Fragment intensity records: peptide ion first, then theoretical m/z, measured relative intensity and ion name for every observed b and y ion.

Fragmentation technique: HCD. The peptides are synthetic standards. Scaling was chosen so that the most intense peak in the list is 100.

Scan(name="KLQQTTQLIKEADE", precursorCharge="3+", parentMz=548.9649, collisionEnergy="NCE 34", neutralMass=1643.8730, mz_array=[148.060,242.186,249.655,263.087,300.179,350.703,352.677,370.245,414.732,463.167,471.274,498.303,591.262,599.351,656.385,700.399,817.430,828.457,941.541,945.489,1054.625], intensity_array=[100,25,2,19,4,3,2,14,1,4,2,7,32,8,4,10,11,12,4,3,4], assignment=["y1","b2","b4 2+","y2","b5 2+","b6 2+","y6 2+","b3","b7 2+","y4","b8 2+","b4","y5","b5","b11 2+","b6","y7","b7","b8","y8","b9"])

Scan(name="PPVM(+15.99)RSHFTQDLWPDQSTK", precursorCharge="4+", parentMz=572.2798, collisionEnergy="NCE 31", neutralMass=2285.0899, mz_array=[147.113,195.113,335.193,338.169,357.180,411.208,431.209,438.208,463.251,535.266,537.929,578.278,597.318,599.295,656.809,675.331,684.350,713.351,806.390,821.409,861.410], intensity_array=[10,1,3,24,2,2,3,10,8,3,5,10,2,5,100,84,2,53,4,2,7], assignment=["y1","b2","y3","y6 2+","b9 3+","b7 2+","y7 2+","b11 3+","y4","b9 2+","b13 3+","y5","b5","b10 2+","b11 2+","y6","b6","b12 2+","b13 2+","b7","y7"])

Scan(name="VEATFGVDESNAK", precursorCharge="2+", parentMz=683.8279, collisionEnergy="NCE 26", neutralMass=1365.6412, mz_array=[147.113,218.150,229.118,300.155,332.193,381.685,401.203,419.225,483.730,534.254,548.267,548.271,569.772,605.293,634.294,663.294,704.361,762.363,819.384,819.388,948.431,966.453,1067.500,1138.537,1220.543,1267.580], intensity_array=[4,3,100,38,4,1,22,9,13,5,16,16,7,3,3,33,2,13,74,74,1,46,27,41,1,4], assignment=["y1","y2","b2","b3","y3","y7 2+","b4","y4","y9 2+","y10 2+","y5","b5","y11 2+","b6","y12 2+","y6","b7","y7","y8","b8","b9","y9","y10","y11","b12","y12"])

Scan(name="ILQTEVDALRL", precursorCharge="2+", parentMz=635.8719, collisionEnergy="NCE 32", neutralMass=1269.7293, mz_array=[132.102,227.175,288.203,343.713,355.234,401.287,456.282,458.759,472.324,522.788,570.325,579.330,585.324,587.351,686.420,815.462,916.510,1044.568,1139.642,1157.652], intensity_array=[1,24,10,1,12,6,3,1,27,4,6,1,1,42,43,40,100,64,1,11], assignment=["y1","b2","y2","y6 2+","b3","y3","b4","y8 2+","y4","y9 2+","b10 2+","y10 2+","b5","y5","y6","y7","y8","y9","b10","y10"])

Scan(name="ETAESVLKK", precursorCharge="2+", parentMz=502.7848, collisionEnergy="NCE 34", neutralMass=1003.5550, mz_array=[147.113,231.098,275.208,302.135,352.221,387.740,388.292,438.263,487.360,574.392,703.435,774.472,858.457,875.520], intensity_array=[40,15,60,5,3,19,41,18,23,89,68,100,5,13], assignment=["y1","b2","y2","b3","y6 2+","y7 2+","y3","y8 2+","y4","y5","y6","y7","b8","y8"])

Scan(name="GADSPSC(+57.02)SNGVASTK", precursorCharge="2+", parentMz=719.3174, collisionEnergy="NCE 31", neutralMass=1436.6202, mz_array=[129.066,147.113,244.093,248.160,331.125,335.193,406.230,554.259,562.320,597.775,676.362,763.394,923.425,1010.457,1107.510], intensity_array=[15,21,17,8,22,12,23,100,14,25,6,16,22,22,65], assignment=["b2","y1","b3","y2","b4","y3","y4","y11 2+","y6","y12 2+","y7","y8","y9","y10","y11"])

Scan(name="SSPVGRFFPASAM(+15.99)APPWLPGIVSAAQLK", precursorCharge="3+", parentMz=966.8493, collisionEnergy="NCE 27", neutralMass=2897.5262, mz_array=[147.113,175.071,260.197,272.124,371.193,388.255,459.293,492.298,523.775,530.330,548.840,567.291,584.315,602.809,617.362,676.327,690.406,711.845,716.430,731.383,738.932,760.372,774.451,808.898,829.514,878.452,886.536,901.938,958.480,975.505,983.588,1011.048,1046.542,1096.672,1133.574,1204.611,1264.678,1282.752,1351.646,1379.805,1422.683,1476.857,1547.894,1915.952], intensity_array=[1,1,1,1,1,1,2,9,1,1,2,1,1,5,3,10,2,9,4,1,100,4,3,1,1,10,2,5,9,1,41,2,3,6,2,3,1,2,4,9,24,14,1,1], assignment=["y1","b2","y2","b3","b4","y3","y4","y10 2+","b10 2+","y5","y11 2+","b11 2+","b6","b12 2+","y6","b13 2+","y13 2+","b14 2+","y7","b7","y14 2+","b15 2+","y15 2+","b16 2+","y8","b8","y9","b17 2+","b18 2+","b9","y10","y20 2+","b10","y11","b11","b12","y24 2+","y12","b13","y13","b14","y14","y15","b18"])